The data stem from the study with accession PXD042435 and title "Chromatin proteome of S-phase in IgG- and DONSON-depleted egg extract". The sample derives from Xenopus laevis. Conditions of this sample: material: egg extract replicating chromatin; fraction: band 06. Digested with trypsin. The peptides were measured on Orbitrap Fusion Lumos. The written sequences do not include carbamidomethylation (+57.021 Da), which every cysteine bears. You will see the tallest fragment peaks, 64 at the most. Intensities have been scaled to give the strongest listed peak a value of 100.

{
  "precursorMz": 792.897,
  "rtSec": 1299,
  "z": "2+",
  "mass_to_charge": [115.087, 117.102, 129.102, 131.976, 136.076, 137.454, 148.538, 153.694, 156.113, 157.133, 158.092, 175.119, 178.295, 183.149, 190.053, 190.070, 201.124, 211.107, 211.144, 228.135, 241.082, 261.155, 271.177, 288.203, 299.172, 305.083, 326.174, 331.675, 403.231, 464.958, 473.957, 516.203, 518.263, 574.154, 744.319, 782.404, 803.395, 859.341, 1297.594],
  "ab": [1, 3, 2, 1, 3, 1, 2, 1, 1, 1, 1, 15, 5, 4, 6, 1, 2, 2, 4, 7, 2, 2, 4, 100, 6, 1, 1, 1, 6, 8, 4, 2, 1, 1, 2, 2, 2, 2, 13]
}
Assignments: 158.092 [y1-NH3]; 175.119 [y1]; 183.149 [a2]; 211.144 [b2]; 271.177 [y2-NH3]; 288.203 [y2]; 326.174 [int(PLD)]; 403.231 [y3]; 516.203 [int(DRED)]; 518.263 [y4]; 803.395 [y6]; 1297.594 [b11]
Proposed peptides: {"LPLDDLDREDDIR": "almost certain"}
Share of listed intensity explained: 68%
Cleavages seen: 6 of 12
Order not shown by the fragments: L1-P2, L3-D7, R8-E9